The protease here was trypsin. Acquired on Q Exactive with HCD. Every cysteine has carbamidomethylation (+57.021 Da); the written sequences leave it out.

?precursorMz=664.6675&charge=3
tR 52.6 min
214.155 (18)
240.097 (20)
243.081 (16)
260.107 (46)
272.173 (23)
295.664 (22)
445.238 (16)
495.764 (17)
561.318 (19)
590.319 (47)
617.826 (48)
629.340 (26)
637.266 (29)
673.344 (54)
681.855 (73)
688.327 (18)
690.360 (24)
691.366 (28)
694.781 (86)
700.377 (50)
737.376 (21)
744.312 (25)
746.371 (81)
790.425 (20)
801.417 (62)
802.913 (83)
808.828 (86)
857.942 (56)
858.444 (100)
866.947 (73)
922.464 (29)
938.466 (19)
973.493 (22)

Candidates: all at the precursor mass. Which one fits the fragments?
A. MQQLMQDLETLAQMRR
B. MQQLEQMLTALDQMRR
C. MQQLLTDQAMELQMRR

MQQLEQMLTALDQMRR, candidate B.

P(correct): 99%
Assignments:
* 243.08 = b2-17
* 260.11 = b2
* 295.66 = y4^2
* 445.24 = y7^2
* 495.76 = y8^2
* 590.32 = y4
* 617.83 = y10^2
* 673.34 = y11-17^2
* 681.86 = y11^2
* 688.33 = y5-17
* 737.38 = y12-18^2
* 746.37 = y12^2
* 802.91 = y13^2
* 857.94 = y14-18^2
* 858.44 = y14-17^2
* 866.95 = y14^2
* 922.46 = y15-17^2
* 973.49 = y8-17